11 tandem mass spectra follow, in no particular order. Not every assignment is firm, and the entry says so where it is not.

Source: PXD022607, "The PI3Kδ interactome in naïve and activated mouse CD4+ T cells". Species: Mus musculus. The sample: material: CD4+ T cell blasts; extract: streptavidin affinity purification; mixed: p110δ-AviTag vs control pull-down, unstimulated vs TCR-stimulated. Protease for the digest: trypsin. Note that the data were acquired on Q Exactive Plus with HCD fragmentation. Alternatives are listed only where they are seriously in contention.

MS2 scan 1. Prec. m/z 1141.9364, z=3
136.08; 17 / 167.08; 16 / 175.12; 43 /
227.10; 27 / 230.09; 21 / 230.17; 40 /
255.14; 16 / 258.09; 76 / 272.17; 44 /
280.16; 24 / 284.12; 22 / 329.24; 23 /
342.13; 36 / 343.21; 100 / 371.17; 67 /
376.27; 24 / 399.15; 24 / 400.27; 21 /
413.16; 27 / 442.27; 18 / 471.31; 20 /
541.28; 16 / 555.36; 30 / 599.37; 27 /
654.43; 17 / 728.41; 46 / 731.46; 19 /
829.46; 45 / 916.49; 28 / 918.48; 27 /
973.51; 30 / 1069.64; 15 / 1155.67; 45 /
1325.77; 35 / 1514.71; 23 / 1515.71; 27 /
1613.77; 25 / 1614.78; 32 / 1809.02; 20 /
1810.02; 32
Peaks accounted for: 175.12 [y1]; 272.17 [y2]; 343.21 [y3]; 442.27 [y4]; 555.36 [y5]; 654.43 [y6]; 1155.67 [y11]; 1325.77 [y13]; 1809.02 [y17]; 329.24 [b1]; 400.27 [b2]; 471.31 [b3]; 599.37 [b5]; 728.41 [b6]; 829.46 [b7]; 916.49 [b8]; 973.51 [b9]; 1514.71 [b14]; 1613.77 [b15]; 255.14 [y2-NH3]; 227.10 [internal-PE]; 230.09 [internal-PC[Carbamidomethyl]-CO]; 258.09 [internal-PC[Carbamidomethyl]]; 284.12 [internal-GPE]; 342.13 [internal-PED]; 371.17 [internal-PC[Carbamidomethyl]L]; 399.15 [internal-GPED]; 413.16 [internal-PEDA]; 541.28 [internal-PC[Carbamidomethyl]LLG]; 230.17 [intact tag]; 1515.71 [b14 isotope]; 1614.78 [b15 isotope]; 1810.02 [y17 isotope]
Candidates:
* [TMT6plex]-VAAGAETSGPEDAEVPC[Carbamidomethyl]LLGISAETLVLVAPR via the M+2 peak - high, 99%
Theoretical neutral mass: 3420.8013 Da; Bonds covered: 18 of 31; Organism: Mus musculus; Neutral mass: 3422.787 Da (M+2 peak)

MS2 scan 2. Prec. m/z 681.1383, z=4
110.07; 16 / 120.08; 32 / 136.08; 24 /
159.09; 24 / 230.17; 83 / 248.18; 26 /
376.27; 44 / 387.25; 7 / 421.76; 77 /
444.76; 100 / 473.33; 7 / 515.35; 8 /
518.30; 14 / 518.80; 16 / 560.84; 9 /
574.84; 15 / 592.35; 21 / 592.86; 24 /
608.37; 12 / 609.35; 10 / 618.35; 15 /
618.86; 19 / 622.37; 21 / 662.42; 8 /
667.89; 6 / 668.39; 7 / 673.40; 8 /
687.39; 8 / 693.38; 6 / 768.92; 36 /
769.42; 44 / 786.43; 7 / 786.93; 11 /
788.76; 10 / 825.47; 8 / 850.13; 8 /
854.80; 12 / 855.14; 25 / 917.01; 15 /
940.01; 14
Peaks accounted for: 376.27 [y1]; 421.76 [y4++]; 592.35 [y7++]; 693.38 [y9++]; 786.43 [y11++]; 387.25 [b3++]; 444.76 [b4++]; 518.30 [b5++]; 574.84 [b6++]; 618.35 [b7++]; 667.89 [b8++]; 768.92 [b10++]; 825.47 [b11++]; 515.35 [y2-NH3]; 662.42 [y3-NH3]; 609.35 [b7-H2O++]; 120.08 [F immonium]; 136.08 [Y immonium]; 230.17 [intact tag]; 518.80 [b5++ isotope]; 592.86 [y7++ isotope]; 618.86 [b7++ isotope]; 668.39 [b8++ isotope]; 769.42 [b10++ isotope]; 786.93 [y11++ isotope]
Candidates:
* [TMT6plex]-GK[TMT6plex]EDFLSVSDIIDYFRK[TMT6plex] via the M+2 peak - high, 99%
Theoretical neutral mass: 2718.5201 Da; Bonds covered: 10 of 16; Organism: Mus musculus; Neutral mass: 2720.524 Da (M+2 peak)

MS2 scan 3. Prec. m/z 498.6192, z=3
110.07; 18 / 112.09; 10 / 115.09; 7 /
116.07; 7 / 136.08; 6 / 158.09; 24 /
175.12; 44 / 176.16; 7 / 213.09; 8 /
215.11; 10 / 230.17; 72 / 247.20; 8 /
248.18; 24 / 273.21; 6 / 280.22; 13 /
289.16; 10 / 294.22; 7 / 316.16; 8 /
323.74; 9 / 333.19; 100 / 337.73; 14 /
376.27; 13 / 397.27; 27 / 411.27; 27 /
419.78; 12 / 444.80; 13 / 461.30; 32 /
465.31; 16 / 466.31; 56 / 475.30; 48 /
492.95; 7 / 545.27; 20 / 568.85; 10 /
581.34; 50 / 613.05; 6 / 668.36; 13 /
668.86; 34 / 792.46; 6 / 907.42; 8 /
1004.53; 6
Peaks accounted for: 175.12 [y1]; 333.19 [y3]; 545.27 [y5]; 907.42 [y9]; 294.22 [b1++]; 337.73 [b2++]; 581.34 [b7++]; 158.09 [y1-NH3]; 316.16 [y3-NH3]; 492.95 [p-NH3+++]; 213.09 [internal-DP]; 112.09 [R-NH3 immonium]; 230.17 [intact tag]
Candidates:
* [TMT6plex]-K[TMT6plex]STSSDPGTR - low, 60%
* [TMT6plex]-K[TMT6plex]STSSPDGTR - very low, 15%
These differ by one swap of neighbours.
Neutral mass: 1492.836 Da

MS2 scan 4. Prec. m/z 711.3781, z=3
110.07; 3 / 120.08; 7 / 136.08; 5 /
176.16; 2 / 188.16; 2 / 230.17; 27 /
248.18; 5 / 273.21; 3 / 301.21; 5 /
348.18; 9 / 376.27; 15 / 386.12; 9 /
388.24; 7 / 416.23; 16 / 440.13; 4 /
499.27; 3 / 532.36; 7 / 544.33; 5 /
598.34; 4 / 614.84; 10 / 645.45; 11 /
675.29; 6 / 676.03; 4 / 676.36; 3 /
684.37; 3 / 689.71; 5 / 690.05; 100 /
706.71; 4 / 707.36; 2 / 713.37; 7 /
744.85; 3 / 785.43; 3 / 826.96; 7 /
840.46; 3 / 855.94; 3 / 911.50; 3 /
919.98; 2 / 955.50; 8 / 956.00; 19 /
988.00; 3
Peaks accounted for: 376.27 [y1]; 532.36 [y3]; 645.45 [y4]; 911.50 [y6]; 614.84 [y9++]; 785.43 [y12++]; 301.21 [b1]; 416.23 [b2]; 499.27 [b3-CH4SO]; 598.34 [b4-CH4SO]; 840.46 [b6-CH4SO]; 273.21 [a1]; 388.24 [a2]; 690.05 [p-CH4SO+++]; 120.08 [F immonium]; 230.17 [intact tag]
Candidates:
* [TMT6plex]-ADM[Oxidation]VIEAVFEDLGVK[TMT6plex] with a sodium ion in place of a proton (+21.982 Da); the site is not settled - fairly high, 90%
Organism: Mus musculus; Neutral mass: 2131.112 Da

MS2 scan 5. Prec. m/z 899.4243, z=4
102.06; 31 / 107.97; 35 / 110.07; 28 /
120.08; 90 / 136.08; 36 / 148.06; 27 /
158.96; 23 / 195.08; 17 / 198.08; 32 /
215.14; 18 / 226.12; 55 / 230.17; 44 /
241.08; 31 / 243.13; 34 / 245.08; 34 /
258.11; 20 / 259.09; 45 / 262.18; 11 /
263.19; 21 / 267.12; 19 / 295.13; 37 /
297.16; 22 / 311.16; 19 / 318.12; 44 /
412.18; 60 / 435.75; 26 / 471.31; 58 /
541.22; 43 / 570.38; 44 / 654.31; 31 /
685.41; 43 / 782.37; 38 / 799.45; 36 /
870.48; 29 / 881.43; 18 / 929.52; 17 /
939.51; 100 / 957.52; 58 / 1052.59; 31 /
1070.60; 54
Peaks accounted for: 148.06 [y1]; 295.13 [y2]; 471.31 [b2]; 570.38 [b3]; 685.41 [b4]; 799.45 [b5]; 870.48 [b6]; 957.52 [b7]; 1070.60 [b8]; 939.51 [b7-H2O]; 1052.59 [b8-H2O]; 929.52 [a7]; 215.14 [internal-EI-CO]; 226.12 [internal-PQ]; 241.08 [internal-EE-H2O]; 243.13 [internal-EI]; 245.08 [internal-DE]; 258.11 [internal-EQ]; 259.09 [internal-EE]; 297.16 [internal-PQA]; 412.18 [internal-PQAD]; 541.22 [internal-PQADE]; 654.31 [internal-PQADEI]; 102.06 [E immonium]; 120.08 [F immonium]; 230.17 [intact tag]
Candidates:
* [TMT6plex]-LQVDNASLPQADEIQVIEEADEEEEQM[Oxidation]FE via the M+1 peak - medium, 80%
Neutral mass: 3593.668 Da (M+1 peak)

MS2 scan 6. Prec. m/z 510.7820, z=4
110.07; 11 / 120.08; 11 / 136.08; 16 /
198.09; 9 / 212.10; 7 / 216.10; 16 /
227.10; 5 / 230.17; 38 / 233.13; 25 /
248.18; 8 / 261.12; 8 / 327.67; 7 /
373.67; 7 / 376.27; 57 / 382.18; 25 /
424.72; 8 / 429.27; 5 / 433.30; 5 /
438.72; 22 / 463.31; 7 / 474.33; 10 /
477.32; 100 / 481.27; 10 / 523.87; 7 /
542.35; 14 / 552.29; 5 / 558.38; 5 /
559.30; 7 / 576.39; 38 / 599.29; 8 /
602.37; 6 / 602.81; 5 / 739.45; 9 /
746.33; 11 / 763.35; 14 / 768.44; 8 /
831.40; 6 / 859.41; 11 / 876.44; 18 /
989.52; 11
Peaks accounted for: 763.35 [b4]; 876.44 [b5]; 989.52 [b6]; 599.29 [b3-NH3]; 746.33 [b4-NH3]; 859.41 [b5-NH3]; 230.17 [intact tag]
Candidates:
* [TMT6plex]-EQEM[Oxidation]LLSTIK[TMT6plex]C[Carbamidomethyl]GR via the M+1 peak - very low, 35%
Neutral mass: 2039.099 Da (M+1 peak)

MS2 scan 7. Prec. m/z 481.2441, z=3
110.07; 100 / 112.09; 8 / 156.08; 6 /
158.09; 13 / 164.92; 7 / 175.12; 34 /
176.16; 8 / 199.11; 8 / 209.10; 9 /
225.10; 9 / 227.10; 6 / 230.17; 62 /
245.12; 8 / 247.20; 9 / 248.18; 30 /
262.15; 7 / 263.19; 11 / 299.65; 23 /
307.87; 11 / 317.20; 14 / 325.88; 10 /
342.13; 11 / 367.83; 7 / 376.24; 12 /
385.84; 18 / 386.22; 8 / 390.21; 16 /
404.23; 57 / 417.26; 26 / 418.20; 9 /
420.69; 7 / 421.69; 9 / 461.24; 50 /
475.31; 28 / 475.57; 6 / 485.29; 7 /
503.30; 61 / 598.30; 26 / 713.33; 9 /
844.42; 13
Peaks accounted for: 175.12 [y1]; 262.15 [y2]; 390.21 [y3]; 461.24 [y4]; 598.30 [y5]; 299.65 [y5++]; 713.33 [y6]; 317.20 [b1]; 404.23 [b2]; 503.30 [b3]; 844.42 [b6]; 158.09 [y1-NH3]; 245.12 [y2-NH3]; 386.22 [b2-H2O]; 485.29 [b3-H2O]; 376.24 [a2]; 475.31 [a3]; 199.11 [internal-PE-CO]; 209.10 [internal-HA]; 227.10 [internal-PE]; 342.13 [internal-PEN[Deamidated]]; 110.07 [H immonium]; 112.09 [R-NH3 immonium]; 230.17 [intact tag]
Candidates:
* [TMT6plex]-SSVPEN[Deamidated]HAQSR - high, 99%
Theoretical neutral mass: 1440.7160 Da; Bonds covered: 9 of 10; Organism: Mus musculus; Neutral mass: 1440.710 Da

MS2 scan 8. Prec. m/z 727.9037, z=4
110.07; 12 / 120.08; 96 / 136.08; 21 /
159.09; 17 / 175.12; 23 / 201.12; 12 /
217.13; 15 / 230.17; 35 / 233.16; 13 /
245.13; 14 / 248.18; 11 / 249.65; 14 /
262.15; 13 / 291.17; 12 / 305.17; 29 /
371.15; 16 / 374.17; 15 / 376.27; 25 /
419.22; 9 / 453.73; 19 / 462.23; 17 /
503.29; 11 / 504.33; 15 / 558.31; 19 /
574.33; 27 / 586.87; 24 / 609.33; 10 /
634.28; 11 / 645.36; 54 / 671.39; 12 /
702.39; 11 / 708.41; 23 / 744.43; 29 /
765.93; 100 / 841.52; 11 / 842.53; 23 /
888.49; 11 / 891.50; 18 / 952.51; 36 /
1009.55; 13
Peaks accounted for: 175.12 [y1]; 503.29 [y4]; 574.33 [y5]; 645.36 [y6]; 744.43 [y7]; 891.50 [y8]; 702.39 [b5]; 586.87 [b7++]; 708.41 [b9++]; 765.93 [b10++]; 952.51 [b13++]; 558.31 [y10-H2O++]; 217.13 [internal-PF-CO]; 245.13 [internal-PF]; 374.17 [internal-PFE]; 120.08 [F immonium]; 230.17 [intact tag]
Candidates:
* [TMT6plex]-SGTLNLK[TMT6plex]QDDPFELFVAATNIR via the M+1 peak - high, 99%
Theoretical neutral mass: 2906.5908 Da; Bonds covered: 11 of 21; Organism: Mus musculus; Neutral mass: 2907.586 Da (M+1 peak)

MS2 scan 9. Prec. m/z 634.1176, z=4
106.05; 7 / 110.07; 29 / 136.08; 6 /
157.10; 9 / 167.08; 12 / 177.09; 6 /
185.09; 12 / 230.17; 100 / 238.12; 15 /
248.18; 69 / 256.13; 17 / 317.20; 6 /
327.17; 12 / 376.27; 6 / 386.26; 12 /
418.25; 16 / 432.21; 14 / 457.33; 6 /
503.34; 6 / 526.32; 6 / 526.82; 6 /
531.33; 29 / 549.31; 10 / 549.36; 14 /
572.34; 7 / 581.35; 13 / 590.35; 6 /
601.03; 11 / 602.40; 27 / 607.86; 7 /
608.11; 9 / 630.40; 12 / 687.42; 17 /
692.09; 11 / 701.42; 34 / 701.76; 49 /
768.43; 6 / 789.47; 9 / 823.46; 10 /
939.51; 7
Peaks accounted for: 106.05 [y1]; 177.09 [y2]; 432.21 [y5]; 789.47 [y6]; 317.20 [b1]; 418.25 [b2]; 531.33 [b3]; 630.40 [b4]; 687.42 [b5]; 939.51 [b7]; 823.46 [b11++]; 549.31 [b11+++]; 701.42 [b13+++]; 503.34 [a3]; 602.40 [a4]; 238.12 [internal-PSA-H2O]; 256.13 [internal-PSA]; 327.17 [internal-PSAA]; 110.07 [H immonium]; 230.17 [intact tag]; 701.76 [b13+++ isotope]
Candidates:
* [TMT6plex]-STLVGHDTFTK[TMT6plex]VK[TMT6plex]PSAAS - high, 99%
Theoretical neutral mass: 2532.4520 Da; Bonds covered: 11 of 17; Organism: Streptomyces avidinii; Neutral mass: 2532.441 Da; Peptide ends: one end was not made by the enzyme

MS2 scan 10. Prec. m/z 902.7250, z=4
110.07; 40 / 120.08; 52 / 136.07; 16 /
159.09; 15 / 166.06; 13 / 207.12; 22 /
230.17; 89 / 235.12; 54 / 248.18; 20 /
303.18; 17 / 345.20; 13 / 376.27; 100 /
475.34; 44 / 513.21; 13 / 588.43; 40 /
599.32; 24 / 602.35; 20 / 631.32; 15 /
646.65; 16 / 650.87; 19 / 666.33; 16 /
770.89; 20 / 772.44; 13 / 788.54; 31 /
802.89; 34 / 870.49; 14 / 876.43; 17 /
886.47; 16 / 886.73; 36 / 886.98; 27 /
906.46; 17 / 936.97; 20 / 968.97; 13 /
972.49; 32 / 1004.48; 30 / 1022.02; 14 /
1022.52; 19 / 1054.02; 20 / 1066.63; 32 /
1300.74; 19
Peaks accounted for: 376.27 [y1]; 475.34 [y2]; 588.43 [y3]; 788.54 [y5]; 1066.63 [y7]; 602.35 [y8++]; 1300.74 [y9]; 650.87 [y9++]; 631.32 [b10++]; 802.89 [b14++]; 876.43 [b15++]; 968.97 [b17++]; 1004.48 [b18++]; 1054.02 [b19++]; 886.47 [p-CH4SO++++]; 207.12 [internal-PH-CO]; 235.12 [internal-PH]; 513.21 [internal-PHYD]; 110.07 [H immonium]; 120.08 [F immonium]; 136.07 [Y immonium]; 230.17 [intact tag]; 886.73 [p-CH4SO++++ isotope]; 886.98 [p-CH4SO++++ 2nd isotope]
Candidates:
* [TMT6plex]-SGEGM[Oxidation]GIRLDNASAFQGAVISPHYDSLLVK[TMT6plex] via the M+1 peak - fairly high, 90%
Theoretical neutral mass: 3605.8918 Da; Bonds covered: 13 of 29; Neutral mass: 3606.871 Da (M+1 peak)

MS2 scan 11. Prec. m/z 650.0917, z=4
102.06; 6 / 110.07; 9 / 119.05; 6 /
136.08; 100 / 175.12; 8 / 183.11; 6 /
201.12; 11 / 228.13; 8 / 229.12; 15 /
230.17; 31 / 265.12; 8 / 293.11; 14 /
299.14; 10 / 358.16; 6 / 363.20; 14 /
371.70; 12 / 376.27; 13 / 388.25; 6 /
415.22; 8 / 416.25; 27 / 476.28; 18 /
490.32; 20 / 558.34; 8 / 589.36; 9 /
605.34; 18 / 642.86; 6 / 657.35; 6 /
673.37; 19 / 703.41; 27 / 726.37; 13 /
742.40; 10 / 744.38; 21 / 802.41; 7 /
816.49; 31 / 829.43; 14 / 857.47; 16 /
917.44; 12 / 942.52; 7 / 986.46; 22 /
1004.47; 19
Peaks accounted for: 376.27 [y1]; 490.32 [y2]; 605.34 [y3]; 742.40 [y4]; 371.70 [y4++]; 829.43 [y5]; 415.22 [y5++]; 942.52 [y6]; 416.25 [b1]; 657.35 [b4]; 744.38 [b5]; 857.47 [b6]; 726.37 [b5-H2O]; 388.25 [a1]; 183.11 [internal-SL-H2O]; 201.12 [internal-SL]; 229.12 [internal-EV]; 265.12 [internal-YE-CO]; 293.11 [internal-YE]; 358.16 [internal-EVE]; 102.06 [E immonium]; 110.07 [H immonium]; 136.08 [Y immonium]; 230.17 [intact tag]
Candidates:
* [TMT6plex]-WPGSSLYYEVEILSHDNK[TMT6plex] via the M+2 peak - high, 99%
Theoretical neutral mass: 2594.3422 Da; Bonds covered: 10 of 17; Organism: Mus musculus; Neutral mass: 2596.338 Da (M+2 peak)